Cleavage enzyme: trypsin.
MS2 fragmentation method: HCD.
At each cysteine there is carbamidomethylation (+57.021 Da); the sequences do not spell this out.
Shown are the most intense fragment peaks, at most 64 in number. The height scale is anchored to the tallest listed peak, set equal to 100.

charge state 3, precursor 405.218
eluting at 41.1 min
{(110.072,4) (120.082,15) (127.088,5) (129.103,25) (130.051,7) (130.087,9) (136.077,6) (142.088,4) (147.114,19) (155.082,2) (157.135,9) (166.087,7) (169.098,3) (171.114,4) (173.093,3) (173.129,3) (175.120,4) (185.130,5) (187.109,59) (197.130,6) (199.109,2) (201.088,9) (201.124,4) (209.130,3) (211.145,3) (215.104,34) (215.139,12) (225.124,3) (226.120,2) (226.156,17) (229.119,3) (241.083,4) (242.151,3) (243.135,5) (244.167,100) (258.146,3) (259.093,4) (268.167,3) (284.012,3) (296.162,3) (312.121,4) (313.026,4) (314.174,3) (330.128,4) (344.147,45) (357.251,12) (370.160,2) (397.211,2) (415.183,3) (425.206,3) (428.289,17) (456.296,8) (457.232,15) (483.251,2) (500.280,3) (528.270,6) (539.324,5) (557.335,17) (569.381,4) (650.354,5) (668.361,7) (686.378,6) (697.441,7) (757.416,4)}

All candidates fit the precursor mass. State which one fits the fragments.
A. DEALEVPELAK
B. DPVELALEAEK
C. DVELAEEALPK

(C)

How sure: 0.99
Labelled peaks:
| m/z | ion |
|---|---|
| 129.103 | y1-H2O |
| 130.087 | y1-NH3 |
| 147.114 | y1 |
| 157.135 | internal-LA-CO |
| 173.093 | internal-AE-CO |
| 185.130 | internal-LA |
| 187.109 | a2 |
| 201.088 | internal-AE |
| 201.124 | internal-VE-CO |
| 211.145 | internal-LP |
| 215.104 | b2 |
| 215.139 | internal-EL-CO |
| 225.124 | internal-EL-H2O |
| 226.156 | y2-H2O |
| 229.119 | internal-VE |
| 241.083 | internal-EE-H2O |
| 243.135 | internal-EL |
| 244.167 | y2 |
| 259.093 | internal-EE |
| 296.162 | internal-ELA-H2O |
| 314.174 | internal-ELA |
| 344.147 | b3 |
| 357.251 | y3 |
| 428.289 | y4 |
| 457.232 | b4 |
| 500.280 | y9++ |
| 528.270 | b5 |
| 539.324 | y5-H2O |
| 557.335 | y5 |
| 668.361 | y6-H2O |
| 686.378 | y6 |
| 757.416 | y7 |